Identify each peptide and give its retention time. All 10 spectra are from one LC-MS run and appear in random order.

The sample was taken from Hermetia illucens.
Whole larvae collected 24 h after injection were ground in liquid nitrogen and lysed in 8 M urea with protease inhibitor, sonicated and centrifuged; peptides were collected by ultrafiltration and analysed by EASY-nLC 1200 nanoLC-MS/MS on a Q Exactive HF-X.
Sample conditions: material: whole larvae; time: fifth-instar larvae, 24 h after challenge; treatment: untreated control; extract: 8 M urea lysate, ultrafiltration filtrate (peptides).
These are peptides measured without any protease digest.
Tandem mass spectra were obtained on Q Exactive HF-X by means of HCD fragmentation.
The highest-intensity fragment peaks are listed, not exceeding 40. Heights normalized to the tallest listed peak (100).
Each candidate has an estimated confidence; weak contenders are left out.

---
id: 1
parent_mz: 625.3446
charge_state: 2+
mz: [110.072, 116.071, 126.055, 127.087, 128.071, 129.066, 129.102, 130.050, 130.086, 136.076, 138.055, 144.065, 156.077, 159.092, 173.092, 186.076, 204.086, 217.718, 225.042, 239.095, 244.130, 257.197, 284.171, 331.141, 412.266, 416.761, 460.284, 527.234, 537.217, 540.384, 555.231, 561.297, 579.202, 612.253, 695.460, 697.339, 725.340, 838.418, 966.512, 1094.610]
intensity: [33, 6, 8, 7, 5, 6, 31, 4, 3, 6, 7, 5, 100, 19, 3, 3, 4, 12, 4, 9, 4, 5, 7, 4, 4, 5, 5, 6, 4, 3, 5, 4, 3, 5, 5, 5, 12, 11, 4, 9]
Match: SGWSHGLIKKH, 99%
Fragment ions:
| m/z | ion |
|---|---|
| 156.077 | y1 |
| 284.171 | y2 |
| 412.266 | y3 |
| 695.460 | y6 |
| 416.761 | y7++ |
| 460.284 | y8++ |
| 331.141 | b3 |
| 555.231 | b5 |
| 612.253 | b6 |
| 725.340 | b7 |
| 838.418 | b8 |
| 966.512 | b9 |
| 1094.610 | b10 |
| 537.217 | b5-H2O |
| 527.234 | a5 |
| 697.339 | a7 |
| 257.197 | internal KK |
| 110.072 | Imm-H |
| 159.092 | Imm-W |
RT: 10.3 min

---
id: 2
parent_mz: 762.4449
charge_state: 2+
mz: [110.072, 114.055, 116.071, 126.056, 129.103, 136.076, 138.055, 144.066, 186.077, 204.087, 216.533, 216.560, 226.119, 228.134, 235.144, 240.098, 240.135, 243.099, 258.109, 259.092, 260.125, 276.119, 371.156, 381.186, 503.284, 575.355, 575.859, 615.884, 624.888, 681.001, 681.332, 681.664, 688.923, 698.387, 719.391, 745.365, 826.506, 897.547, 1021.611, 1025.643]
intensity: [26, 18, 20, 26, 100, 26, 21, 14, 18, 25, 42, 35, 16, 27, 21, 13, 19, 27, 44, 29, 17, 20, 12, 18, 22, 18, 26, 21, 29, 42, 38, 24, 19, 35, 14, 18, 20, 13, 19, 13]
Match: [+42.0106]-AEQKKAPLLKVQE, 99%
Fragment ions:
| m/z | ion |
|---|---|
| 276.119 | y2 |
| 503.284 | y4 |
| 826.506 | y7 |
| 897.547 | y8 |
| 1025.643 | y9 |
| 114.055 | b1 |
| 243.099 | b2 |
| 371.156 | b3 |
| 698.387 | b6 |
| 1021.611 | b9 |
| 575.355 | b10++ |
| 624.888 | b11++ |
| 688.923 | b12++ |
| 258.109 | y2-H2O |
| 259.092 | y2-NH3 |
| 615.884 | b11-H2O++ |
RT: 28.6 min

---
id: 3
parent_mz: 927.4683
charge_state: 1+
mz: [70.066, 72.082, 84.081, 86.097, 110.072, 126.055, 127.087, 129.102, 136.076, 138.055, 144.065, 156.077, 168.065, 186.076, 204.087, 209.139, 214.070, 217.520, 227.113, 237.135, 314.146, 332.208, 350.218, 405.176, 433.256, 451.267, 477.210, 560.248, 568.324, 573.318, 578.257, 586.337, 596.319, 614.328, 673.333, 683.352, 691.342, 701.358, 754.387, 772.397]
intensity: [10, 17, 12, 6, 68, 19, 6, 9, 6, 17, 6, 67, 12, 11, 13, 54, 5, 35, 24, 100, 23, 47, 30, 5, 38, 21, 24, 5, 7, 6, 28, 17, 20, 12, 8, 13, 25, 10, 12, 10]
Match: HVLTYSAH, 99%
Fragment ions:
| m/z | ion |
|---|---|
| 156.077 | y1 |
| 227.113 | y2 |
| 314.146 | y3 |
| 477.210 | y4 |
| 578.257 | y5 |
| 691.342 | y6 |
| 237.135 | b2 |
| 350.218 | b3 |
| 451.267 | b4 |
| 614.328 | b5 |
| 701.358 | b6 |
| 772.397 | b7 |
| 560.248 | y5-H2O |
| 673.333 | y6-H2O |
| 433.256 | b4-H2O |
| 596.319 | b5-H2O |
| 683.352 | b6-H2O |
| 754.387 | b7-H2O |
| 209.139 | a2 |
| 586.337 | a5 |
| 72.082 | Imm-V |
| 86.097 | Imm-L/I |
| 110.072 | Imm-H |
| 136.076 | Imm-Y |
RT: 12.8 min

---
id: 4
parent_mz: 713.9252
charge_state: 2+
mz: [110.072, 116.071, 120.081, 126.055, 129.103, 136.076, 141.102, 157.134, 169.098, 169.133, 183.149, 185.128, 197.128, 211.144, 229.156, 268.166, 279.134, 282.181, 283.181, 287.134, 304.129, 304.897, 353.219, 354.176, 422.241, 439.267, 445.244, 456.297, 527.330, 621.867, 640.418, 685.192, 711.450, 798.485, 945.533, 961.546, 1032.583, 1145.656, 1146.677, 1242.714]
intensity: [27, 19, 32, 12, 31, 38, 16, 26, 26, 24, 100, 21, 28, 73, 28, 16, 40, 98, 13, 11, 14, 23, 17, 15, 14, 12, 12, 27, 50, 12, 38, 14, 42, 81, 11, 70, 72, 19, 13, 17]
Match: IAPLAYSAIAPARL, 99%
Fragment ions:
| m/z | ion |
|---|---|
| 456.297 | y4 |
| 527.330 | y5 |
| 640.418 | y6 |
| 711.450 | y7 |
| 798.485 | y8 |
| 961.546 | y9 |
| 1032.583 | y10 |
| 1145.656 | y11 |
| 1242.714 | y12 |
| 621.867 | y12++ |
| 185.128 | b2 |
| 282.181 | b3 |
| 439.267 | y4-NH3 |
| 157.134 | a2 |
| 141.102 | internal AP-CO |
| 169.098 | internal AP |
| 183.149 | internal PL-CO |
| 211.144 | internal PL |
| 353.219 | internal APLA |
| 445.244 | internal PLAY |
| 136.076 | Imm-Y |
RT: 67.3 min

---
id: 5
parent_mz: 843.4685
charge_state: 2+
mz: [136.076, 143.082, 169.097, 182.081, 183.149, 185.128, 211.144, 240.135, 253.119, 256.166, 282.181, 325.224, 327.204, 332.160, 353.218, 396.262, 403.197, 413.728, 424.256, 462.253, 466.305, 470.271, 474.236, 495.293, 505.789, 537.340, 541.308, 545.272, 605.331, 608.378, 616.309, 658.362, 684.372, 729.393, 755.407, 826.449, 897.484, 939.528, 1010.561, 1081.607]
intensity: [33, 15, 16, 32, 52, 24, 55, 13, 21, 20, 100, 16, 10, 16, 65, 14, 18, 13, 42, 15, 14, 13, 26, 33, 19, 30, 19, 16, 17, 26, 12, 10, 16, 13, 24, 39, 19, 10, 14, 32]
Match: YAAPAALAAPLAAAPLAY, 95%
Fragment ions:
| m/z | ion |
|---|---|
| 182.081 | y1 |
| 253.119 | y2 |
| 605.331 | y6 |
| 403.197 | b4 |
| 474.236 | b5 |
| 545.272 | b6 |
| 658.362 | b7 |
| 729.393 | b8 |
| 897.484 | b10 |
| 1010.561 | b11 |
| 1081.607 | b12 |
| 240.135 | internal AAP |
| 256.166 | internal AAL |
| 282.181 | internal APL |
| 327.204 | internal AALA |
| 353.218 | internal PAAL |
| 424.256 | internal PAALA |
| 495.293 | internal PAALAA |
| 136.076 | Imm-Y |
RT: 74.6 min

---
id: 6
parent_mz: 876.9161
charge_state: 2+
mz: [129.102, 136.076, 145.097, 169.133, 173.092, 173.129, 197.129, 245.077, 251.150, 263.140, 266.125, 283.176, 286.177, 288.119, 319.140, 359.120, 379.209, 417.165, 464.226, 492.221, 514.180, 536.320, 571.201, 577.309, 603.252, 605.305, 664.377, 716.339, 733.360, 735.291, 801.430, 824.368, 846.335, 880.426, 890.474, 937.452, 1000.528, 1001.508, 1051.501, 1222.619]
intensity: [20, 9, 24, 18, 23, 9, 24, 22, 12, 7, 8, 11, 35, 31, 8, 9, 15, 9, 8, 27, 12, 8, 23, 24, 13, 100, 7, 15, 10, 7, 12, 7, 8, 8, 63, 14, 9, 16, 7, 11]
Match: TADENGFQPEGAHLPVA, 99%
Fragment ions:
| m/z | ion |
|---|---|
| 286.177 | y3 |
| 536.320 | y5 |
| 664.377 | y7 |
| 890.474 | y9 |
| 1222.619 | y12 |
| 733.360 | y14++ |
| 173.092 | b2 |
| 288.119 | b3 |
| 417.165 | b4 |
| 735.291 | b7 |
| 1000.528 | y10-H2O |
| 1001.508 | y10-NH3 |
| 514.180 | b5-NH3 |
| 571.201 | b6-NH3 |
| 846.335 | b8-NH3 |
| 145.097 | a2 |
| 169.133 | internal PV-CO |
| 197.129 | internal PV |
| 245.077 | internal DE |
| 251.150 | internal HL |
| 266.125 | internal GAH |
| 319.140 | internal NGF |
| 359.120 | internal DEN |
| 379.209 | internal GAHL |
| 492.221 | internal PEGAH |
| 605.305 | internal PEGAHL |
RT: 52.0 min

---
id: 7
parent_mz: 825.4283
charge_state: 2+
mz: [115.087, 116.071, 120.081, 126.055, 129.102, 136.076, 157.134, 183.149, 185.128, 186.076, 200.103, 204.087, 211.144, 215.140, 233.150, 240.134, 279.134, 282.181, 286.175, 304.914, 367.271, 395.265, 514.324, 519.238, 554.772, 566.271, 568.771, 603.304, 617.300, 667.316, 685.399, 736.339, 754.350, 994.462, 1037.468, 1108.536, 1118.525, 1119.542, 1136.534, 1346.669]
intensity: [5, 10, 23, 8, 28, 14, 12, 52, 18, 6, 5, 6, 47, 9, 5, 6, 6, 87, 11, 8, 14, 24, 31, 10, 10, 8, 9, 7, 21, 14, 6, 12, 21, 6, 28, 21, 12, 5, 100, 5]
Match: AAGAASHTSPEGVPIALT, 99%
Fragment ions:
| m/z | ion |
|---|---|
| 233.150 | y2 |
| 514.324 | y5 |
| 200.103 | b3 |
| 566.271 | b7 |
| 667.316 | b8 |
| 754.350 | b9 |
| 1037.468 | b12 |
| 519.238 | b12++ |
| 1136.534 | b13 |
| 568.771 | b13++ |
| 617.300 | b14++ |
| 1346.669 | b15 |
| 215.140 | y2-H2O |
| 286.175 | y3-H2O |
| 736.339 | b9-H2O |
| 1118.525 | b13-H2O |
| 115.087 | a2 |
| 1108.536 | a13 |
| 157.134 | internal IA-CO |
| 183.149 | internal PI-CO |
| 185.128 | internal IA |
| 211.144 | internal PI |
| 282.181 | internal PIA |
| 395.265 | internal PIAL |
RT: 50.1 min

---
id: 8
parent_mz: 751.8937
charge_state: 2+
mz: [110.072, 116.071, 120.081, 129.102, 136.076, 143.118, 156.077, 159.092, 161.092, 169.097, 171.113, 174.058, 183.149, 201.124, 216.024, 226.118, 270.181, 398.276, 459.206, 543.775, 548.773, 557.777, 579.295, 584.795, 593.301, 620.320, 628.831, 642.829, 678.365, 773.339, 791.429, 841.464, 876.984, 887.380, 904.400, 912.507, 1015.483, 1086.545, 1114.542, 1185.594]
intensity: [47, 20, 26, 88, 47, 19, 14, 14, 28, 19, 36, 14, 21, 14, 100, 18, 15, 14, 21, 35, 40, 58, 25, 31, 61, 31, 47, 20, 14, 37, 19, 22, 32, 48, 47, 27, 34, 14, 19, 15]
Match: [+42.0106]-MERWQNKVAVVT, 99%
Fragment ions:
| m/z | ion |
|---|---|
| 174.058 | b1 |
| 459.206 | b3 |
| 773.339 | b5 |
| 887.380 | b6 |
| 1015.483 | b7 |
| 1114.542 | b8 |
| 557.777 | b8++ |
| 1185.594 | b9 |
| 593.301 | b9++ |
| 642.829 | b10++ |
| 201.124 | y2-H2O |
| 841.464 | y8-NH3 |
| 548.773 | b8-H2O++ |
| 1086.545 | a8 |
| 270.181 | internal VAV |
| 398.276 | internal KVAV |
| 159.092 | Imm-W |
RT: 53.2 min

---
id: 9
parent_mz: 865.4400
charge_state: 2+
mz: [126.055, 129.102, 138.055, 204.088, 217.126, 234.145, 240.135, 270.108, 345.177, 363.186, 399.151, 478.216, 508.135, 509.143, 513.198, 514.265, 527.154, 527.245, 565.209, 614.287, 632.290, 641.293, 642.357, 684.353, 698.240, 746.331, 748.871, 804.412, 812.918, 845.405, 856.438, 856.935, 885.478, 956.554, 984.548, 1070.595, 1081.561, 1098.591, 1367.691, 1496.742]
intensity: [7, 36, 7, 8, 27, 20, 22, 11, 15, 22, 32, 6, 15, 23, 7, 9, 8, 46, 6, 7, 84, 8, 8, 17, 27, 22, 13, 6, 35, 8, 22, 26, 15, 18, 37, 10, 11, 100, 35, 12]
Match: VREEKGSVVNPGDEKS, 99%
Fragment ions:
| m/z | ion |
|---|---|
| 234.145 | y2 |
| 363.186 | y3 |
| 478.216 | y4 |
| 632.290 | y6 |
| 746.331 | y7 |
| 845.405 | y8 |
| 514.265 | b4 |
| 642.357 | b5 |
| 885.478 | b8 |
| 984.548 | b9 |
| 1098.591 | b10 |
| 1367.691 | b13 |
| 684.353 | b13++ |
| 1496.742 | b14 |
| 748.871 | b14++ |
| 812.918 | b15++ |
| 345.177 | y3-H2O |
| 1081.561 | b10-NH3 |
| 804.412 | b15-NH3++ |
| 956.554 | a9 |
| 1070.595 | a10 |
| 856.438 | precursor-H2O++ |
| 856.935 | precursor-NH3++ |
| 270.108 | internal PGD |
| 399.151 | internal PGDE |
| 527.245 | internal PGDEK |
RT: 8.6 min

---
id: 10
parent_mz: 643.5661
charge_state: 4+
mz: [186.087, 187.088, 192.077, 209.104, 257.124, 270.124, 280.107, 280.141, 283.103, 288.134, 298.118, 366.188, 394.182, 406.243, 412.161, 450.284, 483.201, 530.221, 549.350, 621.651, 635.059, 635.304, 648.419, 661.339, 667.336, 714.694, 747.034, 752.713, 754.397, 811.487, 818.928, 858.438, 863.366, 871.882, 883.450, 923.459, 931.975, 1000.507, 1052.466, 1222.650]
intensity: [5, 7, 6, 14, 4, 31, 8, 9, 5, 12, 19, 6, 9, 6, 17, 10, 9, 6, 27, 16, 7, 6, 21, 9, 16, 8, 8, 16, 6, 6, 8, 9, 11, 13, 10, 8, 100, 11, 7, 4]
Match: EWNAAHPEEERPANEYVVKRF, 99%
Fragment ions:
| m/z | ion |
|---|---|
| 450.284 | y3 |
| 549.350 | y4 |
| 648.419 | y5 |
| 811.487 | y6 |
| 406.243 | y6++ |
| 1222.650 | y10 |
| 754.397 | y12++ |
| 818.928 | y13++ |
| 883.450 | y14++ |
| 931.975 | y15++ |
| 621.651 | y15+++ |
| 1000.507 | y16++ |
| 667.336 | y16+++ |
| 714.694 | y18+++ |
| 752.713 | y19+++ |
| 923.459 | y15-NH3++ |
| 298.118 | b2-H2O |
| 412.161 | b3-H2O |
| 483.201 | b4-H2O |
| 871.882 | b15-H2O++ |
| 1052.466 | b18-H2O++ |
| 288.134 | a2 |
| 186.087 | internal NA |
| 209.104 | internal AH |
| 257.124 | internal NAA |
| 280.141 | internal AAH |
| 394.182 | internal NAAH |
RT: 35.3 min